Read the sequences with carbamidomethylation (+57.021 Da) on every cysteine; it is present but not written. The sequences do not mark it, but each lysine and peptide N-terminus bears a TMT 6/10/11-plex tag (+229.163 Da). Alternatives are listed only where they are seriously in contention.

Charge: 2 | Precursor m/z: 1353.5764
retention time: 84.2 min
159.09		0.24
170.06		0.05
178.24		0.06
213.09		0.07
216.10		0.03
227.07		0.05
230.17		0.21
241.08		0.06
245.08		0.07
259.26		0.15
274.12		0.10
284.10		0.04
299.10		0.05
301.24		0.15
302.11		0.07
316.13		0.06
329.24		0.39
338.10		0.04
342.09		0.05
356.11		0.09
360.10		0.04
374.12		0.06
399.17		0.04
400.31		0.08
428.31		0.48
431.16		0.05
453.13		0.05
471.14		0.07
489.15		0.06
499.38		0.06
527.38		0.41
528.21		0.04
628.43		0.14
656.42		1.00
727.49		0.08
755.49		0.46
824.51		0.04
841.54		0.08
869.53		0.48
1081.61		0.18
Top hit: VVVEVNPDWEEDDEEDWEDE
Confidence: good
PTMs: only the fixed ones | Molecular formula: C114[13C]4H165N24[15N]O48 | Monoisotopic mass: 2705.1343 Da | Explained intensity: 87% | Cleavage: one end was not made by the enzyme
Ion assignments: 656.42 -> b4 | 428.31 -> b2 | 869.53 -> b6 | 755.49 -> b5 | 527.38 -> b3 | 329.24 -> b1 | 159.09 -> immonium W | 230.17 -> tag ion | 1081.61 -> b8 | 301.24 -> a1 | 628.43 -> a4 | 274.12 -> int(DW-CO) | 841.54 -> a6 | 727.49 -> a5 | 400.31 -> a2 | 245.08 -> y2-H2O | 302.11 -> int(DW) | 213.09 -> int(PD) | 374.12 -> y3-H2O | 489.15 -> int(EEDD) | 499.38 -> a3 | 316.13 -> int(WE) | 431.16 -> int(DWE) | 342.09 -> int(EDD-H2O) | 528.21 -> int(PDWE) | 399.17 -> int(PDW) | 360.10 -> int(EDD)

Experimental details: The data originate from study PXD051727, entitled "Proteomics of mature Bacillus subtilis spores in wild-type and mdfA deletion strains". The origin of the sample is Bacillus subtilis PY79. Experimental condition: strain: PY79; material: mature spores; extract: high pH reversed-phase peptide fraction; fraction: 1. The enzyme used for digestion was trypsin. Spectra were acquired on Orbitrap Fusion.